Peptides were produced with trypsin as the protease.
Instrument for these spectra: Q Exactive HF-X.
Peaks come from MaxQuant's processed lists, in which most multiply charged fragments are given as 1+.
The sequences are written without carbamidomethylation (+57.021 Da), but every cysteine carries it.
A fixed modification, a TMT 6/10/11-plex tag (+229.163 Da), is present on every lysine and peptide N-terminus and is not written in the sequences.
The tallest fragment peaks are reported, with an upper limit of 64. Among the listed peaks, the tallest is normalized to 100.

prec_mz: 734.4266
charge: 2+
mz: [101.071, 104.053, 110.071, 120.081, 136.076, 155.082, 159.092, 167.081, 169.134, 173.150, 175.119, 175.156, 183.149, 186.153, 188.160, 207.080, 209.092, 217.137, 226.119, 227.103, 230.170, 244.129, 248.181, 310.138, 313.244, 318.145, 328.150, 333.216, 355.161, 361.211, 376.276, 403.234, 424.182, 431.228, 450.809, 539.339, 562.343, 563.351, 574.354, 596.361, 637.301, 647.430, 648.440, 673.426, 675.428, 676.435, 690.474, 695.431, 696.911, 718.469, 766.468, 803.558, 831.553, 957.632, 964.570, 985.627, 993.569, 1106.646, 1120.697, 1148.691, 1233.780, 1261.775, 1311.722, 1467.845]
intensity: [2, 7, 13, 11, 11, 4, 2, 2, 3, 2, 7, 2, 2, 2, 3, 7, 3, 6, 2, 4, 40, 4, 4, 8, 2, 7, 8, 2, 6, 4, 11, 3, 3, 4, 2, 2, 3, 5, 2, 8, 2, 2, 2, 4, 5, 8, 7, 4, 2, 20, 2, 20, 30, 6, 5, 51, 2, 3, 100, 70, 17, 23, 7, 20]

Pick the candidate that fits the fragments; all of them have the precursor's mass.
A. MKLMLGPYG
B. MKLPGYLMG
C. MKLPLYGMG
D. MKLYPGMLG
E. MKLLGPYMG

Best fit: B

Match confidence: almost certain, 99%
Explained peaks:
- 207.080: y2
- 637.301: y6
- 361.211: b1
- 718.469: b2
- 831.553: b3
- 985.627: b5
- 1148.691: b6
- 1261.775: b7
- 696.911: b8^2
- 333.216: a1
- 690.474: a2
- 803.558: a3
- 957.632: a5
- 1120.697: a6
- 1233.780: a7
- 1467.845: precursor
- 155.082: PG internal
- 318.145: PGY internal
- 431.228: LPGY internal
- 104.053: imm(M)
- 136.076: imm(Y)
- 230.170: tag ion